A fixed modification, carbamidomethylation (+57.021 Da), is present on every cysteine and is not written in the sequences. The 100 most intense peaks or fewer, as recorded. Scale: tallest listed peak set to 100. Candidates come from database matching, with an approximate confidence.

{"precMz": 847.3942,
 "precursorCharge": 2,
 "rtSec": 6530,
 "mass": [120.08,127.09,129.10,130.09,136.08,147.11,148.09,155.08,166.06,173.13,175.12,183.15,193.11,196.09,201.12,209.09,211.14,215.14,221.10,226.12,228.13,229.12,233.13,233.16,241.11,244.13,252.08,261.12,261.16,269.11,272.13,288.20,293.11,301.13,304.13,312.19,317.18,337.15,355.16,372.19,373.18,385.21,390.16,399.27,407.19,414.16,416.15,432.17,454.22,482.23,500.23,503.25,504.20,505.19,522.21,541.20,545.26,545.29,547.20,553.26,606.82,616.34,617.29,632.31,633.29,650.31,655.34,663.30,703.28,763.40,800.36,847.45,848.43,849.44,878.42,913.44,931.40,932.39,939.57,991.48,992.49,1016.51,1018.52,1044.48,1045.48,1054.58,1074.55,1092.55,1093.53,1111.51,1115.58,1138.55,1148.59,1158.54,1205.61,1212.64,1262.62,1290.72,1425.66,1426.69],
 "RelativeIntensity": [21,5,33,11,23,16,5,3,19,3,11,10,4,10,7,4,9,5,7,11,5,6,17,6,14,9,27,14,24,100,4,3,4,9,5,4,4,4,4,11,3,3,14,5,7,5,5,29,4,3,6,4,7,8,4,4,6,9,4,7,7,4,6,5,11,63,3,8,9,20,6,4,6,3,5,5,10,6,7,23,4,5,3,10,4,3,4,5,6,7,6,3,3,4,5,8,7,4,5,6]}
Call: MHYN[+0.9840]GVLDLPYENK (0.95)
Calculated monoisotopic mass: 1692.7818 Da
Matched intensity: 56%
Cleavages seen: 10 of 13
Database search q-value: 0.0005
Protein match: Conserved plasma membrane protein (A0A5K4F9X3)
Residues: 106-119
Protein's organism: Schistosoma mansoni
Precursor neutral mass: 1692.774 Da
Order taken from the database: M1-H2, G5-V6, Y11-E12
Peak assignments: y_1 = 147.11, y_2 = 261.16, y_4 = 553.26, y_5 = 650.31, y_6 = 763.40, y_7 = 878.42, y_11 = 1262.62, b_2 = 269.11, b_3 = 432.17, b_4 = 547.20, b_6 = 703.28, b_8 = 931.40, b_9 = 1044.48, y_1-H2O = 129.10, y_1-NH3 = 130.09, y_2-NH3 = 244.13, y_3-H2O = 372.19, y_5-H2O = 632.31, y_5-NH3 = 633.29, b_3-H2O = 414.16, a_2 = 241.11, LP-CO internal = 183.15, LD-CO internal = 201.12, LP internal = 211.14, LD internal = 229.12, PY-CO internal = 233.13, PY internal = 261.12, N[+0.9840]GV internal = 272.13, YE internal = 293.11, HY internal = 301.13, N[+0.9840]GVL internal = 385.21, HYN[+0.9840] internal = 416.15, LPYE internal = 503.25, Y immonium = 136.08, b_9 M+1 = 1045.48

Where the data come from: Species: Schistosoma mansoni. Conditions of this sample: material: male head; time: adult, 45 days after mouse infection; sex: male. The enzyme used for digestion was trypsin.